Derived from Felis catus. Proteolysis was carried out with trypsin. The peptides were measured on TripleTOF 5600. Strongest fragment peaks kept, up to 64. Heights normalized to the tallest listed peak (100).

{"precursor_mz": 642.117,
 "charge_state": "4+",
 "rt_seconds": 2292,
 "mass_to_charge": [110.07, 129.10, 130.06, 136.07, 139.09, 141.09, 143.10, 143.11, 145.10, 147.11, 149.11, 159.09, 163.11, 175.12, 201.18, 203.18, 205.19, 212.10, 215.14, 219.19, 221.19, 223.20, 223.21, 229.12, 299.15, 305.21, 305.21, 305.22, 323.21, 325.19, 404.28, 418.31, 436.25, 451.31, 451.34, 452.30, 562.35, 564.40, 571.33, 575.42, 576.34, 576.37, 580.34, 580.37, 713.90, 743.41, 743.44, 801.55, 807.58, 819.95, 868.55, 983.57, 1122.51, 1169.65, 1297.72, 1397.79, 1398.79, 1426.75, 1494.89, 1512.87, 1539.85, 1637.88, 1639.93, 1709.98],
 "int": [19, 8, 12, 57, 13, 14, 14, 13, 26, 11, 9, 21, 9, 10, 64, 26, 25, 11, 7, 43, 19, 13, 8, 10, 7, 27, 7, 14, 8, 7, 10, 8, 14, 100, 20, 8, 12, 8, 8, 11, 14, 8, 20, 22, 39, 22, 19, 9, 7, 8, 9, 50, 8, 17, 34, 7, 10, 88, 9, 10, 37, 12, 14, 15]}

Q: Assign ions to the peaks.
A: immonium Y = 136.07, immonium W = 159.09, b1 = 436.25, y1 = 451.31, y2-H2O = 562.35, y2 = 580.37, y3 = 743.44, b8²⁺ = 819.95, b2 = 868.55, b3 = 983.57, b4 = 1169.65, b5 = 1297.72, b6 = 1426.75, b7 = 1539.85, b9 = 1709.98

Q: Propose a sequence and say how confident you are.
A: (+304.21)-MK(+304.21)DWQEIVALYEK(+304.21) 99%

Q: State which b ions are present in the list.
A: b1, b2, b3, b4, b5, b6, b7, b8 and b9.

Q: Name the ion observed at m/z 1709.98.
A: The ion observed at m/z 1709.98 is b9. It represents the first 9 residues (MKDWQEIVA), charge 1+.